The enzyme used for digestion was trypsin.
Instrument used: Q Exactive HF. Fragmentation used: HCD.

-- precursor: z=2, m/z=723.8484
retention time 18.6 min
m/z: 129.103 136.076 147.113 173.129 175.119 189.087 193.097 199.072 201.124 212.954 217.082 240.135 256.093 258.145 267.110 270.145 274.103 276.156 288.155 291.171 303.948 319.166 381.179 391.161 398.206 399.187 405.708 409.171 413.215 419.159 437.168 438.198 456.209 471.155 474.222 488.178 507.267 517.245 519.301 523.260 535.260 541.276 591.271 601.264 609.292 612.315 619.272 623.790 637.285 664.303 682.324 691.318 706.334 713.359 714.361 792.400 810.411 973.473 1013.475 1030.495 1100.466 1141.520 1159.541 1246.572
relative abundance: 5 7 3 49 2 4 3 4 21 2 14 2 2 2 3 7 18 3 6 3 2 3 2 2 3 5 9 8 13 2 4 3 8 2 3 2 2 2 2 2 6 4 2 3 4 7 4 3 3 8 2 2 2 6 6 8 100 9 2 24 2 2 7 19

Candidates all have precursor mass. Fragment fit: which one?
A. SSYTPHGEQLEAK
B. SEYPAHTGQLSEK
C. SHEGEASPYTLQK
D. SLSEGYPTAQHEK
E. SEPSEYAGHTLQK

D, sequence SLSEGYPTAQHEK.

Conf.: 99%
Peak labels:
129.10 → y1-H2O
136.08 → imm(Y)
147.11 → y1
173.13 → a2
189.09 → int. SE-CO
199.07 → int. SE-H2O
201.12 → b2
217.08 → int. SE
256.09 → int. SEG-H2O
258.15 → y2-H2O
267.11 → int. HE
270.15 → b3-H2O
274.10 → int. SEG
276.16 → y2
288.16 → b3
398.21 → int. PTAQ
399.19 → b4-H2O
405.71 → y7^2+
413.22 → y3
437.17 → int. SEGY
456.21 → b5-H2O
474.22 → b5
523.26 → y4-H2O
535.26 → int. PTAQH
541.28 → y4
609.29 → a6
612.32 → y5
619.27 → b6-H2O
623.79 → y11^2+
637.29 → b6
664.30 → int. PTAQHE
713.36 → y6
792.40 → y7-H2O
810.41 → y7
973.47 → y8
1013.48 → y9-NH3
1030.50 → y9
1141.52 → y10-H2O
1159.54 → y10
1246.57 → y11